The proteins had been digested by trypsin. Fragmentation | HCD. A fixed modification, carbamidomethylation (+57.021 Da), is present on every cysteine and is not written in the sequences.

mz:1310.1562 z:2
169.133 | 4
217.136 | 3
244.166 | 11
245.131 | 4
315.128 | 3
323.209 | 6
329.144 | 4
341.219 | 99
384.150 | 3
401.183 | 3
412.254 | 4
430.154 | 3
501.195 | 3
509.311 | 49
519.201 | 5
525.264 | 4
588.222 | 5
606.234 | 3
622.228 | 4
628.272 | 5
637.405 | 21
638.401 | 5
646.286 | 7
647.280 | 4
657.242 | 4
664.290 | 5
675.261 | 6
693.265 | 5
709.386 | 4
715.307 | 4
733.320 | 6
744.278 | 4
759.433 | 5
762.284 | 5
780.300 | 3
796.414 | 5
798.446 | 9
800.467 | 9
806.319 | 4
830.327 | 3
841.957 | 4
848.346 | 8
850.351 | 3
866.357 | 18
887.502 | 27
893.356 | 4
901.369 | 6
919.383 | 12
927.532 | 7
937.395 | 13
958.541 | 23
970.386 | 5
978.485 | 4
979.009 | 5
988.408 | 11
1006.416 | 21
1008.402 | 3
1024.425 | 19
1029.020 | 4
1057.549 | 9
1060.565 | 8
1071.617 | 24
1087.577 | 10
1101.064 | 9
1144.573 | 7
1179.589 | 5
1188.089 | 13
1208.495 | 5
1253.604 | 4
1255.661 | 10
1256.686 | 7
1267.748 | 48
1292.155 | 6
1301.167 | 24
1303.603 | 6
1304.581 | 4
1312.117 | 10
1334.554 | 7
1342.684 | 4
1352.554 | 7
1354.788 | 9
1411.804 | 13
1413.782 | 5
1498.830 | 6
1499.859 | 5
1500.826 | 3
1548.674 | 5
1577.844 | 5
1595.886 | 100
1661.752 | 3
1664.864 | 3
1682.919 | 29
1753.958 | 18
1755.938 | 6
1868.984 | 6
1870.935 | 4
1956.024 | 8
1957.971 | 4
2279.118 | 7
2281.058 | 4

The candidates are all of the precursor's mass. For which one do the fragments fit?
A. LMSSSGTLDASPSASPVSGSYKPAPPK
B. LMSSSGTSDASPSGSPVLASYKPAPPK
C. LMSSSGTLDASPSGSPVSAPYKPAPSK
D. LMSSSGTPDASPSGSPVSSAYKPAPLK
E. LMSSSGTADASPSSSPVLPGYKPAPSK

Answer: B
Count of matched b and y ions: 17 for A, 36 for B, 12 for C, 9 for D and 10 for E.

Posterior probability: 0.99
Fragment annotation: 244.17 y(2) | 341.22 y(3) | 412.25 y(4) | 509.31 y(5) | 637.41 y(6) | 800.47 y(7) | 887.50 y(8) | 958.54 y(9) | 1071.62 y(10) | 1267.75 y(12) | 1354.79 y(13) | 1411.80 y(14) | 1498.83 y(15) | 1595.89 y(16) | 798.45 y(16)^2 | 1682.92 y(17) | 841.96 y(17)^2 | 1753.96 y(18) | 1868.98 y(19) | 1956.02 y(20) | 1029.02 y(21)^2 | 1057.55 y(22)^2 | 1101.06 y(23)^2 | 1144.57 y(24)^2 | 1188.09 y(25)^2 | 1253.60 y(26)^2 | 245.13 b(2) | 664.29 b(7) | 866.36 b(9) | 937.40 b(10) | 1024.43 b(11) | 1208.50 b(13) | 1352.55 b(15) | 1548.67 b(17) | 1661.75 b(18) | 2279.12 b(24) | 323.21 y(3)-H2O | 1577.84 y(16)-H2O | 401.18 b(4)-H2O | 646.29 b(7)-H2O | 733.32 b(8)-H2O | 848.35 b(9)-H2O | 919.38 b(10)-H2O | 1006.42 b(11)-H2O | 1334.55 b(15)-H2O | 1179.59 b(25)-H2O^2 | 217.14 a(2) | 1301.17 prec-H2O^2 | 329.14 internal SPSG